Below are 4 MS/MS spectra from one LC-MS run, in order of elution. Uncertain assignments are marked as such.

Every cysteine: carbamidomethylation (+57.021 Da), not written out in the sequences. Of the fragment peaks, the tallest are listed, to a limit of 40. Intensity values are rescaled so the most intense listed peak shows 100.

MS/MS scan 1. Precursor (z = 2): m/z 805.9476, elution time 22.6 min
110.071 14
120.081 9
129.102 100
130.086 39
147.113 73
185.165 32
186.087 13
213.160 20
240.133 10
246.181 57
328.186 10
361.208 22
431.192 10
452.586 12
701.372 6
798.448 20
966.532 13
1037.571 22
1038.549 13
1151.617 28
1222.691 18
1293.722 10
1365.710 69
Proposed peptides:
- VLDAVRGSPAANVDVK (0.99)
Mass error: +1.2 ppm
Organism: Equus caballus
Precursor neutral mass: 1609.881 Da
Peak labels: 129.10 = y1-H2O, 130.09 = y1-NH3, 147.11 = y1, 185.17 = a2, 186.09 = internal AN, 213.16 = b2, 240.13 = internal PAA, 246.18 = y2, 328.19 = b3, 361.21 = y3, 798.45 = b8, 966.53 = b10, 1037.57 = b11, 1151.62 = b12, 1365.71 = b14

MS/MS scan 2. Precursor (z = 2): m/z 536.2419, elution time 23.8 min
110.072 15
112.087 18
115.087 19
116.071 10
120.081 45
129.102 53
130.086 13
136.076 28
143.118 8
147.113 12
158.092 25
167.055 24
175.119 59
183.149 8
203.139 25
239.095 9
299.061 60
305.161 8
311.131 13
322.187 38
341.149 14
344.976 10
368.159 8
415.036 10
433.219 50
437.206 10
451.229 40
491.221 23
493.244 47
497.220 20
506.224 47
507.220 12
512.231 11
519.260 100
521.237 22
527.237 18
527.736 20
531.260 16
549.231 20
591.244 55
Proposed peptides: no peptide assigned
Precursor neutral mass: 1070.469 Da

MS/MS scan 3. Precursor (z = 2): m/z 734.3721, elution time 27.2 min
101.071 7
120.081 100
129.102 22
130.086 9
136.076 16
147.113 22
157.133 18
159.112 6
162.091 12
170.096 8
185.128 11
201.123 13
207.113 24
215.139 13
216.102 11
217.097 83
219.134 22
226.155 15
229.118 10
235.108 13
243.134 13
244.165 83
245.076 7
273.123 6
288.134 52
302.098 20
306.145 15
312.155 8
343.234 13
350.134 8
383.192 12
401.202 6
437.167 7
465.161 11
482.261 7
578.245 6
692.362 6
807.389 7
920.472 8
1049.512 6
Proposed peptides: none found
Precursor neutral mass: 1466.730 Da

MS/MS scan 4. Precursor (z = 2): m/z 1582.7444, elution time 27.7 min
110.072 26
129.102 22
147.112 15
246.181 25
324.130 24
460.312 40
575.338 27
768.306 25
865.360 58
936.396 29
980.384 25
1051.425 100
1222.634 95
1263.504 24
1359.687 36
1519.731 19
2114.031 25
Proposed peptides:
- APDAGGCVHADPDLGVLCPTGCQLQDTLVK (0.90)
Mass error: +0.2 ppm
Organism: Equus caballus
Precursor neutral mass: 3163.474 Da
Peak labels: 110.07 = immonium H, 129.10 = y1-H2O, 147.11 = y1, 246.18 = y2, 324.13 = internal HAD, 460.31 = y4, 575.34 = y5, 865.36 = b9, 936.40 = b10, 1051.43 = b11, 1263.50 = b13, 1359.69 = y12, 1519.73 = y13

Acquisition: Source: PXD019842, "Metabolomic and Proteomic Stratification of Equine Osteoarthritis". Sample source (organism): Equus caballus. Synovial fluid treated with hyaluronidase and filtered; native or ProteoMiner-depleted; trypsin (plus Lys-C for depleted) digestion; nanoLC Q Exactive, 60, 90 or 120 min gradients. Recorded for this sample: material: synovial fluid; extract: ProteoMiner depleted. Digest: trypsin. Run on Q Exactive.